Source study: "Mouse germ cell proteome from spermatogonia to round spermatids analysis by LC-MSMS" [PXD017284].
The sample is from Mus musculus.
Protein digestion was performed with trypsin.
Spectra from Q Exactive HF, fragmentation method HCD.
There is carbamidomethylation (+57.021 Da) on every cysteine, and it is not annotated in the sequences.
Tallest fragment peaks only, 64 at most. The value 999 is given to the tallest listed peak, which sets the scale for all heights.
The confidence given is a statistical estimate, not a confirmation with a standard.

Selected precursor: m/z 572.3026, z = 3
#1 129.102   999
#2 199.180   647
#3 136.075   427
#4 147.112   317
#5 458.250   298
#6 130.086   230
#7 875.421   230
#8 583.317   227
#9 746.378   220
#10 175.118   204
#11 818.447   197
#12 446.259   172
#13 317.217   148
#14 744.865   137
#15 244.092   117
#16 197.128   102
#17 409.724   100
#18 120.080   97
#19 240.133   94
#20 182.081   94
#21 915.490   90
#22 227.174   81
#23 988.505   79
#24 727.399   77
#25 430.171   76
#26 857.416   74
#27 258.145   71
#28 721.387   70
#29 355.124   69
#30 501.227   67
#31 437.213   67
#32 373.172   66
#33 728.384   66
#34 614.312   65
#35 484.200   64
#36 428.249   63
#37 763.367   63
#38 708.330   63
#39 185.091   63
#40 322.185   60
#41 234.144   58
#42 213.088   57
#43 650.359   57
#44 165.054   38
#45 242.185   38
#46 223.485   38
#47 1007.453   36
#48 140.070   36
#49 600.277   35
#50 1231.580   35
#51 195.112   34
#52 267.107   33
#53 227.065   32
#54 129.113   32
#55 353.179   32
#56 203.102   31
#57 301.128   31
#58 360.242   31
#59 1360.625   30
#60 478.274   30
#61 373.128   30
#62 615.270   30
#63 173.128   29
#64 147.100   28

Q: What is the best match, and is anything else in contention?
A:
1) LIKEDQIEYHEGLK, 99%

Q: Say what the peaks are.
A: y1 (147.11); y3 (317.22); y4 (446.26); y5 (583.32); y6 (746.38); y7 (875.42); y8 (988.51); y10 (1231.58); y11 (1360.63); y12++ (744.87); b2 (227.17); b6 (727.40); y1-H2O (129.10); y1-NH3 (130.09); y2-H2O (242.19); y4-H2O (428.25); y7-H2O (857.42); b4-NH3++ (234.14); a2 (199.18); int KE-H2O (240.13); int DQ (244.09); int KE (258.15); int HE (267.11); int YH (301.13); int KED (373.17); int EYH (430.17); int HEGL (437.21); int KEDQ (501.23); Imm-Y (136.08)

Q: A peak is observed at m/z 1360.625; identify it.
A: The ion y11 accounts for m/z 1360.625: the last 11 residues (EDQIEYHEGLK), charge 1+.